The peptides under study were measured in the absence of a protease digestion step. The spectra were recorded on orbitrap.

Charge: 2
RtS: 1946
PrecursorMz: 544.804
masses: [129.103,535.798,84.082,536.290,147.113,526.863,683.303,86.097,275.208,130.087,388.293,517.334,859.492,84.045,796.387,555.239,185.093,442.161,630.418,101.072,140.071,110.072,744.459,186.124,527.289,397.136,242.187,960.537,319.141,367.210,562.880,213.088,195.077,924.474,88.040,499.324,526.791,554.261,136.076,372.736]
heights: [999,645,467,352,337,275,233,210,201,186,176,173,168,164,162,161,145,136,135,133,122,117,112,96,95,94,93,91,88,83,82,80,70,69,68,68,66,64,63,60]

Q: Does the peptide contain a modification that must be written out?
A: No modification to report.

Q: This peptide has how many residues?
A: Residue count: 9.

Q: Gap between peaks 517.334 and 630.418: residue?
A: Here the gap is 113.084, a match for leucine or isoleucine (L/I) with its residue mass of 113.084.

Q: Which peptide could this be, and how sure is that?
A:
#1 QTDNLELKK, probability 99%

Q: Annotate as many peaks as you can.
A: 129.103 is y1-H2O; 535.798 is precursor-H2O(2+); 84.082 is immonium K-NH3; 536.290 is precursor-NH3(2+); 147.113 is y1; 683.303 is b6-H2O; 86.097 is immonium L/I; 275.208 is y2; 130.087 is y1-NH3; 388.293 is y3; 517.334 is y4; 859.492 is y7; 84.045 is immonium E-H2O; 796.387 is b7-H2O; 555.239 is b5-NH3; 442.161 is b4-NH3; 630.418 is y5; 101.072 is a1; 744.459 is y6; 242.187 is int. LK; 960.537 is y8; 213.088 is b2-NH3; 924.474 is b8-H2O; 88.040 is immonium D; 499.324 is y4-H2O; 554.261 is b5-H2O; 372.736 is y6(2+)

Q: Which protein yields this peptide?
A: AP-1 complex subunit beta-1 (AP1B1, Q10567), residues 59 to 67 (shared; other genes: 1).

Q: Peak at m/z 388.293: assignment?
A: m/z 388.293 is labelled y3, which refers to the last 3 residues (LKK), charge 1+.

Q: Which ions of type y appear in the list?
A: y1, y2, y3, y4, y5, y6, y7 and y8.